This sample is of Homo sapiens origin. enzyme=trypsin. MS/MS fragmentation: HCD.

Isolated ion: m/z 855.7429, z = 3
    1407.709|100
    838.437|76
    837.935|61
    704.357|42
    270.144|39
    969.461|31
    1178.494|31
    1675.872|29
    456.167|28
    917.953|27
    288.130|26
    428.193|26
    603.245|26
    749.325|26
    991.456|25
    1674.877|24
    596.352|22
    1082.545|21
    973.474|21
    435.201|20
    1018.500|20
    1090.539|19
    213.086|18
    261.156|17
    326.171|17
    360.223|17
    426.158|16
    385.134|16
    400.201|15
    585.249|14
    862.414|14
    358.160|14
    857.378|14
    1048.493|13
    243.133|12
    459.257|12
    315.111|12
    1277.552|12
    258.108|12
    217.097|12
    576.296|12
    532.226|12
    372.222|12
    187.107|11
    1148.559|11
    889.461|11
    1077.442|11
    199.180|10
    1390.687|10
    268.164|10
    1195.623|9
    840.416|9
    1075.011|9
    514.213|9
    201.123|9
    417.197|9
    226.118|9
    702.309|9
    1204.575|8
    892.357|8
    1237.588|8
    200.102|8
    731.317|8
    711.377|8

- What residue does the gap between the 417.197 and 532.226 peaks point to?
  A difference of 115.029 is observed; it matches aspartate (D), residue mass 115.027.

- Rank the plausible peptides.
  {"SSIEDAQC[+57.0215]PGLPDLIEEN[+0.9840]HVVNK": 0.99}

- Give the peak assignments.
  int AQ 200.102
int SI 201.123
int PD 213.086
int IE 243.133
y2 261.156
int PGL 268.164
b3-H2O 270.144
int C[+57.0215]PG 315.111
int LPD 326.171
int IED 358.160
y3 360.223
b4 417.197
int C[+57.0215]PGL 428.193
b5-H2O 514.213
b5 532.226
b6-H2O 585.249
y5 596.352
y12++ 704.357
y6 711.377
b7 731.317
y15++ 837.935
y15++ isotope 838.437
y7 840.416
y16++ 917.953
y8 969.461
y17-NH3++ 973.474
y19++ 1075.011
y9 1082.545
y10 1195.623
y12-NH3 1390.687
y12 1407.709
y15 1674.877
y15 isotope 1675.872

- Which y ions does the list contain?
  y2, y3, y5, y6, y7, y8, y9, y10, y12, y15, y16 and y19.

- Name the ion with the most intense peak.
  Peak at m/z 1407.709, assigned y12: the last 12 residues (PDLIEENHVVNK), charge 1+.

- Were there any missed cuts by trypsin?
  None were missed.

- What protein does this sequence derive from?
  Disks large-associated protein 5 (DLGAP5, Q15398), residues 689 to 711.